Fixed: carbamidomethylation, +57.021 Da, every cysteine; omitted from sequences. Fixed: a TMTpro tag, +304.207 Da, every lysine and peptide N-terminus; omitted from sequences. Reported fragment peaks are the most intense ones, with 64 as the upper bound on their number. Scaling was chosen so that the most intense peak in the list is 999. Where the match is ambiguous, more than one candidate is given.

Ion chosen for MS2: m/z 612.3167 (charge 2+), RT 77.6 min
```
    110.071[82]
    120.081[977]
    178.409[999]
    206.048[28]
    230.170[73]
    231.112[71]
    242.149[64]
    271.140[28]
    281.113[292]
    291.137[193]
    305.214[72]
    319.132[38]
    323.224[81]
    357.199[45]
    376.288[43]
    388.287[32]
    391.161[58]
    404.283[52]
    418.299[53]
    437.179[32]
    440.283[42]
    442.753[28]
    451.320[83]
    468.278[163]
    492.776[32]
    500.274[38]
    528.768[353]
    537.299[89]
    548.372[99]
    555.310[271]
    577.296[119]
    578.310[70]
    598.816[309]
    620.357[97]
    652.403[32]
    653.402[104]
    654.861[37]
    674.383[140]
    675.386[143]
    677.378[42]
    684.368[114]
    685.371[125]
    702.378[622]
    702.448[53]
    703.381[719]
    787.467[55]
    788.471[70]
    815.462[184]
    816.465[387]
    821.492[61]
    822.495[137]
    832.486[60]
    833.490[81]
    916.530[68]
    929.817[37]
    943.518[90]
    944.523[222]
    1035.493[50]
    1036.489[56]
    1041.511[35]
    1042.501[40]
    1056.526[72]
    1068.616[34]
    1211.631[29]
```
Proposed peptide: YSFLQFD (95%)
Calculated mass: 1222.6195 Da | Precursor error: -0.5 ppm | Bonds covered: 5 of 6 | Measured neutral mass: 1222.619 Da | Residues whose order the peaks leave open: F6-D7
Ion assignments: {"imm. F": 120.081, "y2": 281.113, "intact tag": 305.214, "y3-H2O": 391.161, "a1": 440.283, "b1": 468.278, "b2-H2O": 537.299, "b2": 555.310, "a3": 674.383, "b3-H2O": 684.368, "b3": 702.378, "a4": 787.467, "b4": 815.462, "b5": 943.518}

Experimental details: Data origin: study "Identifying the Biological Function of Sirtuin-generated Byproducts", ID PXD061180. The material is from Homo sapiens. Sample conditions: strain: HCT116; material: cell lysate; extract: soluble fraction after 48-58 °C heat gradient; multiplexed treatments: water control, O-acetyl-ADP-ribose, ADP-ribose, nicotinamide, NAD, AMP (1 mM each). The proteins were cleaved with trypsin. Setup: Orbitrap Fusion Lumos, HCD.